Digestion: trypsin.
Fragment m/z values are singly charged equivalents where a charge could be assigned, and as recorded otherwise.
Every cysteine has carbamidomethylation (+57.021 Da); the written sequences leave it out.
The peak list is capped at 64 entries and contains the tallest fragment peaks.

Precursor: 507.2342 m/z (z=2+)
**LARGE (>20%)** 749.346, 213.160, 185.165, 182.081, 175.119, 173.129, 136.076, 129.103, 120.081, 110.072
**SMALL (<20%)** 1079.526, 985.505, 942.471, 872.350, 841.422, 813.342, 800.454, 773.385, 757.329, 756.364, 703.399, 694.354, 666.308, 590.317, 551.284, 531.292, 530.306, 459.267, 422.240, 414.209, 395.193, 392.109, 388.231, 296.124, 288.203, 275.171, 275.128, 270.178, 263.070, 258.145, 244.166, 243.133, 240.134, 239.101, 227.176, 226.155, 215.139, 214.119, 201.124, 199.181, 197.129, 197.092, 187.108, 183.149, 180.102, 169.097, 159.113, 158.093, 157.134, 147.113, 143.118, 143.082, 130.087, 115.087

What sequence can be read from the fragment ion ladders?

For the precursor at m/z 507.2342 in charge state 2+, the neutral mass is 1012.454 Da.

The y ladder begins at 19.018 (water plus a proton) and is read from the C-terminus:
y1 147.113: +128.095 = K
y2 275.171: +128.058 = Q
y3 422.240: +147.069 = F
y4 551.284: +129.044 = E
y5 666.308: +115.024 = D
y6 813.342: +147.034 = M(+15.99)
The gap from the last y ion to the whole peptide (MH+) is 200.12, which corresponds to maybe L/I + S, or T + V; order not shown

Result: <200.12>M[Oxidation]DEFQK, incomplete where a mass is shown.

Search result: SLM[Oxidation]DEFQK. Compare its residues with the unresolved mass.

200.12: SL, 200.116 by calculation
Whole peptide: calculated 1012.454 Da, measured 1012.454.

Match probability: 99%
Peak annotations: 173.129 (a2), 129.103 (y1-H2O), 749.346 (y6-CH4SO), 120.081 (imm. F), 147.113 (y1), 813.342 (y6), 201.124 (b2), 666.308 (y5), 130.087 (y1-NH3), 258.145 (y2-NH3), 422.240 (y3), 551.284 (y4), 275.171 (y2)